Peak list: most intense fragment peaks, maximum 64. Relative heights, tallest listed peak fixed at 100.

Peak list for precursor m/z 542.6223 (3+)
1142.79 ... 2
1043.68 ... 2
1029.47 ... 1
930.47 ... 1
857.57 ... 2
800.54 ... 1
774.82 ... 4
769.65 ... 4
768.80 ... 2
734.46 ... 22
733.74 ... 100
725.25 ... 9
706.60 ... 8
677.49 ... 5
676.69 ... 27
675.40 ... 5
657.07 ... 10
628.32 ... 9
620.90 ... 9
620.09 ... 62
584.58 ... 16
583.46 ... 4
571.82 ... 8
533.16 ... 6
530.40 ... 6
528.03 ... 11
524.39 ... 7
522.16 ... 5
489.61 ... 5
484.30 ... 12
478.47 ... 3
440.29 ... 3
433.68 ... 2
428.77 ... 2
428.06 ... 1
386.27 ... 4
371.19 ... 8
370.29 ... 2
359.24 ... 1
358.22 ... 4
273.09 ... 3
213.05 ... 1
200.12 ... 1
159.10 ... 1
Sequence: VSHLSYIGDAVIGER(+10), high
Mods: a heavy SILAC label on R15 | Matched intensity: 17% | Backbone bonds with an ion: 7 of 14 | Protein match: Bifunctional protein GlmU (glmU, Q99WA4) | Location: 360-374 | Observed mass: 1624.845 Da
Identified fragments: [(484.30, "y4"), (657.07, "b13^2+"), (628.32, "b12^2+"), (371.19, "y3"), (571.82, "b11^2+"), (524.39, "b5"), (583.46, "y5"), (769.65, "y7"), (1142.79, "b11"), (1043.68, "b10"), (857.57, "b8"), (800.54, "b7")]

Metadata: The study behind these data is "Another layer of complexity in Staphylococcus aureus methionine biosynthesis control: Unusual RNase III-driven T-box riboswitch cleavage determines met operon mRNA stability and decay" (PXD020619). In terms of species, the sample is from Staphylococcus aureus subsp. aureus str. Newman. Recorded for this sample: strain: Newman; material: cells; medium: chemically defined medium without methionine; treatment: methionine addition after methionine deprivation; dose: 10 mM methionine. Proteins were subjected to digestion with trypsin. Fragment m/z values are accurate only to about 0.5.